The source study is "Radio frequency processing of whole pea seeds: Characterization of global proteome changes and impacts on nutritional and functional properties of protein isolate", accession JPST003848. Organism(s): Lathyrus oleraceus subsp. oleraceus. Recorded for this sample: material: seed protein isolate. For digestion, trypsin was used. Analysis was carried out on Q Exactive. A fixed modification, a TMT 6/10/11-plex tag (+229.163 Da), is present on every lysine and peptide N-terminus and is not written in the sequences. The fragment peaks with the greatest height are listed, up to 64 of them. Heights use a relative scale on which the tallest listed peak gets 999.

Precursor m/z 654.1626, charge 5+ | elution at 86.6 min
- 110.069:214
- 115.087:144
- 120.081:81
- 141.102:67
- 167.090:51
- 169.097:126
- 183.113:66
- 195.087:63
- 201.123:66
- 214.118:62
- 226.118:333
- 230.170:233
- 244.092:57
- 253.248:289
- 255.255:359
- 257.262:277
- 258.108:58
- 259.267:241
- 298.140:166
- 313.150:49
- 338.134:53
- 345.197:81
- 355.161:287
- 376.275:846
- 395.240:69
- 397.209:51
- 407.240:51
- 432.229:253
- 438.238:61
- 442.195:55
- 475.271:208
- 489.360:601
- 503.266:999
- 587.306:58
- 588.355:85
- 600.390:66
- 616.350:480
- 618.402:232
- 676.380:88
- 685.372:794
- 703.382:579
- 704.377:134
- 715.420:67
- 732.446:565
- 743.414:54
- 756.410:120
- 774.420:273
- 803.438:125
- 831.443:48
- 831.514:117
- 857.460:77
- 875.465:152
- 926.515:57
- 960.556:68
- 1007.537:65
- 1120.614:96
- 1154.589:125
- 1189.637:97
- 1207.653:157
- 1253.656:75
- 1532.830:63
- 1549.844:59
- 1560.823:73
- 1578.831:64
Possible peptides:
#1 DSAISATPAEVLGHVFGLSPQEVNELK	99%
Mods: only the fixed ones | Chemical formula: C140[13C]8H238N34[15N]2O46 | Theoretical neutral mass: 3265.7600 Da | Mass error: +5.1 ppm | Share of listed intensity explained: 77% | Bonds covered: 14 of 26 | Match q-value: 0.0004 | Protein match: Cupin type-1 domain-containing protein (KIW84_032049, A0A9D4XTC5) | Observed mass: 3265.777 Da
Interpreted peaks: 110.07 (immonium H); 120.08 (immonium F); 141.10 (int(PA-CO)); 169.10 (int(PA)); 183.11 (int(IS-H2O)); 195.09 (int(GH)); 201.12 (int(IS)); 214.12 (int(VN)); 226.12 (int(PQ)); 230.17 (tag ion); 244.09 (int(NE)); 258.11 (int(QE)); 298.14 (int(PAE)); 313.15 (int(SPQ)); 345.20 (b_1); 355.16 (int(PQE)); 376.28 (y_1); 397.21 (int(PAEV)); 407.24 (int(VLGH)); 432.23 (b_2); 442.20 (int(SPQE)); 475.27 (a_3); 489.36 (y_2); 503.27 (b_3); 588.36 (a_4); 600.39 (y_3-H2O); 616.35 (b_4); 618.40 (y_3); 685.37 (b_5-H2O); 703.38 (b_5); 715.42 (y_4-NH3); 732.45 (y_4); 756.41 (b_6-H2O); 774.42 (b_6); 831.51 (y_5); 857.46 (b_7-H2O); 875.47 (b_7); 960.56 (y_6); 1154.59 (b_10-H2O); 1253.66 (b_11-H2O); 1560.82 (b_14-H2O); 1578.83 (b_14)